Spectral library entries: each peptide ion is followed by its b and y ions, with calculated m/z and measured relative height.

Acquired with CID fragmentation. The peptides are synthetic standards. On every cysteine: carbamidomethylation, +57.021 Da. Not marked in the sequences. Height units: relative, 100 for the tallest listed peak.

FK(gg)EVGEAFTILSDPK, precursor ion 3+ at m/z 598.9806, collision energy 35
<pre>
244.166|52 = y2+
280.158|2 = y5++
336.700|2 = y6++
359.193|42 = y3+
387.224|7 = y7++
390.214|4 = b2+
402.698|3 = b6++
438.217|9 = b7++
446.225|40 = y4+
460.758|14 = y8++
496.277|6 = y9++
511.751|25 = b8++
519.256|8 = b3+
559.309|57 = y5+
560.798|20 = y10++
562.275|25 = b9++
589.309|2 = y11++
618.325|24 = b4+
672.393|21 = y6+
675.346|32 = b5+
703.364|4 = y13++
718.875|100 = b12++
773.440|21 = y7+
776.388|20 = b13++
804.389|13 = b6+
824.914|3 = b14++
875.426|11 = b7+
920.509|7 = y8+
991.546|1 = y9+
1022.494|5 = b8+
1123.542|2 = b9+
</pre>

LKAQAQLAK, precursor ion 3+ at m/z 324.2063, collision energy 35
<pre>
147.113|13 = y1+
166.121|3 = y3++
218.150|15 = y2+
221.145|7 = b4++
230.150|4 = y4++
242.186|17 = b2+
256.663|11 = b5++
265.668|21 = y5++
313.223|41 = b3+
331.234|42 = y3+
365.216|35 = y7++
377.235|5 = b7++
412.753|15 = b8++
429.264|100 = y8++
441.282|7 = b4+
459.293|16 = y4+
512.319|6 = b5+
530.330|13 = y5+
640.378|2 = b6+
</pre>

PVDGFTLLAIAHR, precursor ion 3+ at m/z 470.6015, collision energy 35
<pre>
175.119|4 = y1+
197.128|5 = b2+
248.653|6 = y4++
284.172|7 = y5++
312.155|12 = b3+
340.714|11 = y6++
369.177|1 = b4+
383.215|30 = y3+
397.256|2 = y7++
447.780|2 = y8++
496.299|29 = y4+
516.245|3 = b5+
521.314|1 = y9++
549.825|11 = y10++
567.336|41 = y5+
607.338|100 = y11++
617.293|6 = b6+
618.343|6 = b12++
656.872|24 = y12++
680.420|11 = y6+
730.377|25 = b7+
793.504|1 = y7+
843.461|6 = b8+
894.552|1 = y8+
914.498|8 = b9+
</pre>

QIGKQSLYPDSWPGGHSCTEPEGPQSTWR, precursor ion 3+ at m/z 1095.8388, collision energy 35
<pre>
387.698|1 = y6++
462.246|1 = y3+
529.257|1 = y9++
549.278|2 = y4+
555.325|1 = b5+
642.357|2 = b6+
677.337|6 = y5+
702.351|2 = b12++
750.878|3 = b13++
755.441|3 = b7+
767.833|2 = y13++
774.389|7 = y6+
779.388|1 = b14++
807.899|3 = b15++
831.411|20 = y7+
836.363|8 = y14++
864.873|3 = y15++
876.429|3 = b16++
893.384|6 = y16++
918.504|7 = b8+
919.945|5 = b17++
941.910|100 = y17++
960.453|4 = y8+
999.960|3 = b18++
1015.557|17 = b9+
1034.950|19 = y18++
1050.484|5 = b19++
1057.506|46 = y9+
1078.466|65 = y19++
1115.005|7 = b20++
1130.584|5 = b10+
1135.980|2 = y20++
1163.531|3 = b21++
1184.506|97 = y21++
1186.549|10 = y10+
1217.616|2 = b11+
1228.053|4 = b22++
1256.563|3 = b23++
1266.038|37 = y22++
1287.596|6 = y11+
1322.580|10 = y23++
1366.096|18 = y24++
1369.119|7 = b25++
1403.695|6 = b12+
1430.125|7 = y25++
1447.627|6 = y12+
1494.172|2 = y26++
1500.748|1 = b13+
1522.683|8 = y27++
1534.659|7 = y13+
1556.199|2 = b28++
1579.225|1 = y28++
1728.740|1 = y15+
1785.761|1 = y16+
1882.814|4 = y17+
</pre>

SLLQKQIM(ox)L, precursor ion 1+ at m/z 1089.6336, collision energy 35
<pre>
314.207|2 = b3+
442.266|11 = b4+
520.280|2 = y4+
570.361|15 = b5+
648.375|25 = y5+
698.420|61 = b6+
776.433|15 = y6+
811.504|100 = b7+
889.518|20 = y7+
958.539|41 = b8+
</pre>

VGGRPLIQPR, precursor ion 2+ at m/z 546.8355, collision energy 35
<pre>
175.119|4 = y1+
214.119|2 = b3+
272.172|8 = y2+
347.224|1 = b7++
362.229|8 = y6++
370.220|30 = b4+
400.230|9 = y3+
411.253|3 = b8++
440.280|3 = y7++
459.780|2 = b9++
467.272|2 = b5+
468.791|4 = y8++
497.301|4 = y9++
513.314|9 = y4+
580.357|4 = b6+
626.398|4 = y5+
693.441|13 = b7+
723.451|100 = y6+
821.499|41 = b8+
918.552|6 = b9+
936.574|5 = y8+
</pre>

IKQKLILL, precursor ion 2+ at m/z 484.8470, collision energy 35
<pre>
242.186|24 = b2+
245.186|29 = y2+
358.270|2 = y3+
362.758|14 = b6++
370.245|14 = b3+
419.300|100 = b7++
428.305|57 = y7++
471.354|4 = y4+
498.340|6 = b4+
599.449|12 = y5+
611.424|14 = b5+
724.508|59 = b6+
727.508|73 = y6+
837.592|16 = b7+
855.603|4 = y7+
</pre>

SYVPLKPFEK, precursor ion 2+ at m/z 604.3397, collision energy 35
<pre>
251.103|33 = b2+
276.155|2 = y2+
350.171|11 = b3+
429.758|59 = y7++
479.292|35 = y8++
520.277|8 = y4+
560.824|1 = y9++
648.372|5 = y5+
761.456|4 = y6+
858.508|100 = y7+
957.577|5 = y8+
1061.567|3 = b9+
</pre>

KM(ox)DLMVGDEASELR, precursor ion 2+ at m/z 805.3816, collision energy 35
<pre>
288.203|15 = y2+
391.165|5 = b3+
504.249|10 = b4+
575.315|15 = y5+
635.289|10 = b5+
704.357|45 = y6+
734.358|25 = b6+
741.334|10 = y13++
819.384|10 = y7+
876.406|100 = y8+
906.406|20 = b8+
975.474|60 = y9+
1035.448|5 = b9+
1106.486|55 = b10+
1219.599|30 = y11+
1322.560|15 = b12+
1334.626|30 = y12+
1481.661|15 = y13+
</pre>

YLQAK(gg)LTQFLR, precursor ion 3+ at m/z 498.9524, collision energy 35
<pre>
175.119|6 = y1+
277.155|56 = b2+
282.169|5 = y4++
288.203|11 = y2+
332.692|29 = y5++
359.698|7 = b5++
389.235|17 = y6++
405.213|25 = b3+
416.240|16 = b6++
435.271|55 = y3+
466.764|36 = b7++
476.250|18 = b4+
510.303|25 = y7++
530.793|19 = b8++
545.822|62 = y8++
563.330|71 = y4+
604.327|7 = b9++
609.851|100 = y9++
660.869|6 = b10++
664.378|42 = y5+
666.393|15 = y10++
718.388|17 = b5+
777.462|15 = y6+
831.472|13 = b6+
932.520|3 = b7+
</pre>

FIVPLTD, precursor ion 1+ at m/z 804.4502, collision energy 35
<pre>
235.092|2 = y2+
445.229|100 = y4+
544.298|13 = y5+
570.365|5 = b5+
657.382|2 = y6+
671.413|16 = b6+
</pre>

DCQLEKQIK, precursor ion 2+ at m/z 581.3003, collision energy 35
<pre>
260.197|5 = y2+
276.065|10 = b2+
387.676|1 = b6++
388.255|7 = y3+
404.123|13 = b3+
443.771|3 = y7++
451.705|4 = b7++
516.350|30 = y4+
517.208|18 = b4+
523.787|100 = y8++
645.393|22 = y5+
646.250|18 = b5+
758.477|23 = y6+
774.345|3 = b6+
886.536|14 = y7+
902.404|16 = b7+
1015.488|22 = b8+
</pre>